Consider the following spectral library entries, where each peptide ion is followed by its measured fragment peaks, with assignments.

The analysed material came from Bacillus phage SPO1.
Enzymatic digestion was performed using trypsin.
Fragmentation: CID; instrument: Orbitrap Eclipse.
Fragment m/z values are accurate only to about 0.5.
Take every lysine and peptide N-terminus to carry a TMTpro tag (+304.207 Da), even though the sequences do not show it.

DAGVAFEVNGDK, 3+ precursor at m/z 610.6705
274.72 / 13%
420.08 / 10% (b1)
431.83 / 8%
451.13 / 45% (y1)
452.07 / 17% (y1 13C)
475.26 / 12%
483.47 / 9% (y6++)
489.66 / 17%
490.48 / 7%
497.61 / 9% (b7++)
528.25 / 7%
530.14 / 39% (b3-H2O)
538.05 / 7% (b8-H2O++)
539.15 / 9%
546.00 / 38%
546.63 / 47%
547.29 / 16% (b8++)
548.06 / 71% (b3)
549.03 / 8% (b3 13C)
566.04 / 16% (y2)
574.75 / 9%
576.67 / 10%
577.32 / 30%
578.35 / 8%
582.81 / 8%
585.07 / 15%
586.15 / 9%
587.86 / 9%
588.49 / 15%
589.28 / 14%
591.82 / 9%
592.71 / 25%
594.19 / 11%
596.04 / 7%
598.12 / 12%
599.06 / 11%
601.49 / 100%
623.01 / 30% (y3)
624.26 / 11%
625.97 / 8%
632.50 / 14%
635.71 / 8%
641.64 / 73% (y9++)
655.19 / 9%
689.14 / 9%
690.25 / 45% (b11++)
718.92 / 8%
724.42 / 13%
735.19 / 12%
736.22 / 8%
737.10 / 8% (y4)
738.05 / 26%
738.82 / 11%
760.32 / 8%
761.89 / 17%
771.03 / 20%
837.59 / 20%
838.32 / 11%
864.34 / 8%
865.07 / 19% (b6)
865.88 / 18%
951.88 / 7%
1065.29 / 20%
1282.34 / 7% (y9)
Chance of being right: 0.90

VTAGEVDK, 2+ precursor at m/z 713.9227
230.15 / 6%
305.13 / 11%
376.12 / 19% (a1)
388.20 / 4%
404.21 / 61% (b1)
404.85 / 4%
405.32 / 4%
450.71 / 5%
451.22 / 86% (y1)
452.20 / 21% (y1 13C)
461.09 / 4%
505.11 / 19% (b2)
505.95 / 5% (b2 13C)
548.16 / 4%
558.20 / 5% (b3-H2O)
561.85 / 4%
565.16 / 5%
566.14 / 29% (y2)
576.15 / 24% (b3)
577.29 / 6% (b3 13C)
579.05 / 6%
608.50 / 4%
633.15 / 8% (b4)
634.11 / 5%
649.02 / 5%
650.15 / 27%
651.31 / 4%
665.21 / 27% (y3)
678.04 / 7%
678.99 / 5%
681.81 / 24%
683.10 / 4%
690.71 / 4%
692.07 / 27%
695.86 / 12%
698.29 / 4%
704.90 / 27% (precursor-H2O++)
749.26 / 5%
762.28 / 32% (b5)
794.24 / 7% (y4)
837.39 / 5%
851.22 / 31% (y5)
861.26 / 22% (b6)
862.28 / 6% (b6 13C)
922.25 / 24% (y6)
976.41 / 100% (b7)
994.28 / 6%
1023.21 / 82% (y7)
1024.38 / 18% (y7 13C)
1122.55 / 10%
1194.31 / 6%
1195.32 / 6%
1197.68 / 20%
1253.58 / 4%
1254.44 / 4%
1265.41 / 16%
1266.47 / 55%
1267.45 / 27%
1268.38 / 23%
1269.40 / 41%
1270.44 / 45%
1271.40 / 58%
1272.44 / 53%
1273.42 / 7%
Chance of being right: 0.99

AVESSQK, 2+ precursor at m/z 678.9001
230.26 / 5%
348.10 / 8% (a1)
376.07 / 25% (b1)
434.04 / 4% (y1-NH3)
451.05 / 15% (y1)
475.05 / 23% (b2)
476.85 / 6%
487.02 / 5%
538.06 / 9%
561.17 / 4% (y2-H2O)
562.08 / 5% (y2-NH3)
576.06 / 4% (a3)
578.97 / 4% (y2)
579.55 / 5%
603.94 / 40% (b3)
604.98 / 13% (b3 13C)
615.10 / 11%
624.68 / 4%
626.37 / 4%
631.98 / 4%
634.76 / 4%
635.36 / 6%
638.41 / 4%
642.78 / 5%
646.78 / 100%
647.91 / 12%
657.70 / 4%
660.43 / 9%
661.09 / 33%
662.12 / 5%
663.10 / 4%
666.05 / 14% (y3)
669.60 / 26% (precursor-H2O++)
670.40 / 11%
691.00 / 7% (b4)
696.45 / 5%
753.03 / 27% (y4)
753.77 / 5%
754.32 / 6%
778.04 / 8% (b5)
881.68 / 6%
882.31 / 12% (y5)
883.34 / 9%
905.83 / 5%
906.33 / 4% (b6)
922.97 / 4%
981.20 / 26% (y6)
981.87 / 4%
982.40 / 6%
1052.33 / 8%
1125.08 / 7%
1127.17 / 7%
1127.87 / 7%
1183.05 / 5%
1195.21 / 7%
1196.30 / 42%
1197.25 / 31%
1198.20 / 14%
1199.24 / 31%
1200.24 / 47%
1201.32 / 66%
1202.35 / 41%
1203.26 / 9%
1228.25 / 4%
Chance of being right: 0.99